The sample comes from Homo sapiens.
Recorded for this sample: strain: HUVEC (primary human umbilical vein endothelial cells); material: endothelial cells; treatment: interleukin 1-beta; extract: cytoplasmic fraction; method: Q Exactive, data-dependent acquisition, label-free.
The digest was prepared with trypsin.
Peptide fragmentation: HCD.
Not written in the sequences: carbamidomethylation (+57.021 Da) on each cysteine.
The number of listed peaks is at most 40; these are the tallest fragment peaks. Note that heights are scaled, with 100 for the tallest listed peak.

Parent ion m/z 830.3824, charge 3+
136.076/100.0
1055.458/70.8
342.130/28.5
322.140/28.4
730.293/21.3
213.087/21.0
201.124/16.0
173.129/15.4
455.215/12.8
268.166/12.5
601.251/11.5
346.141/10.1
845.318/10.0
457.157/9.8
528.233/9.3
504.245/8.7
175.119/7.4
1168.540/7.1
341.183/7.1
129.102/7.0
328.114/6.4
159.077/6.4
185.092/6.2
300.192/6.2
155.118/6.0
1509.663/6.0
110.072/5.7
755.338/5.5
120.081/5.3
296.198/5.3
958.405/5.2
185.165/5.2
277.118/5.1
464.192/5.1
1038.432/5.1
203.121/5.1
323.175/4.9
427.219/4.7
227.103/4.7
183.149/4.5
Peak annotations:
- 175.12: y1+ +R
- 464.19: y3+ +CE
- 601.25: y4+ +H
- 730.29: y5+ +E
- 845.32: y6+ +D
- 958.41: y7+ +L
- 1055.46: y8+ +P
- 528.23: y8++
- 1168.54: y9+ +L
- 1509.66: y12+ +PDE
- 755.34: y12++
- 159.08: b2+ +TG
- 322.14: b3+ +Y
- 1038.43: y8-NH3+
- 504.25: b5-H2O+
- 173.13: internal LS-CO
- 185.09: internal DP-CO
- 201.12: internal LS
- 213.09: internal DP
- 300.19: internal SIV
- 328.11: internal DPD
- 342.13: internal PDE
- 346.14: internal VMD
- 455.22: internal PDEL
- 457.16: internal DPDE
- 110.07: Imm-H
- 136.08: Imm-Y
Top candidate: TGYLSIVMDPDELPLDEHCER
Match probability: 99%
Modified residues: only the fixed ones; Mass error: +0.1 ppm; Order taken from the database: T1-G2, L4-D9, P10-E12, C19-E20